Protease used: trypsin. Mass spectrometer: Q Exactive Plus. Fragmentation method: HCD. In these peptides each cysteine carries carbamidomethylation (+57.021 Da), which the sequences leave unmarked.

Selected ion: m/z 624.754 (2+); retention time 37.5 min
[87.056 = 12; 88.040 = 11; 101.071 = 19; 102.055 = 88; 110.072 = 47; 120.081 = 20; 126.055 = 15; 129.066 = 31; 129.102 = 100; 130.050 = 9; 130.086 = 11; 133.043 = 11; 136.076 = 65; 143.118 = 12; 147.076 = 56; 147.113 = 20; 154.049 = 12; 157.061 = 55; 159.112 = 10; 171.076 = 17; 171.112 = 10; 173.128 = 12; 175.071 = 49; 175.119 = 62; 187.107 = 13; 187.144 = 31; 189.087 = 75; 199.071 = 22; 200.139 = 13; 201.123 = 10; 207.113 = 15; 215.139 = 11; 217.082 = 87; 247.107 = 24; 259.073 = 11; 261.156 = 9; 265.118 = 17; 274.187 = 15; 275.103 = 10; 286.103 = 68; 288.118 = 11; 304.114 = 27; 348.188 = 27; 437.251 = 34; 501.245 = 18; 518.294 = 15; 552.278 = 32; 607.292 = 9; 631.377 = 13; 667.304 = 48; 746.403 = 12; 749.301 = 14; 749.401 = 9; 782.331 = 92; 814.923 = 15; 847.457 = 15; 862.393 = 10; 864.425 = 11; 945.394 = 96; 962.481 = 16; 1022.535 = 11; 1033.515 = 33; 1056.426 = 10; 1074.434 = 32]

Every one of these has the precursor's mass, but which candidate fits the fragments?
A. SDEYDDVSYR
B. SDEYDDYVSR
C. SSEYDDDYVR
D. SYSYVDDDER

SSEYDDDYVR, candidate C.

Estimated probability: 99%
Identified fragments: 88.04 = immonium D, 102.06 = immonium E, 136.08 = immonium Y, 147.08 = a2+, 157.06 = b2-H2O+, 175.07 = b2+, 175.12 = y1+, 274.19 = y2+, 286.10 = b3-H2O+, 304.11 = b3+, 437.25 = y3+, 552.28 = y4+, 667.30 = y5+, 782.33 = y6+, 945.39 = y7+, 1056.43 = y8-H2O+, 1074.43 = y8+
Probably co-isolated: SEADTDLGISNK [z=2] - 147.11 = y1+, 217.08 = b2+, 261.16 = y2+, 288.12 = b3+, 348.19 = y3+, 518.29 = y5+, 631.38 = y6+, 746.40 = y7+, 847.46 = y8+, 962.48 = y9+, 1033.52 = y10+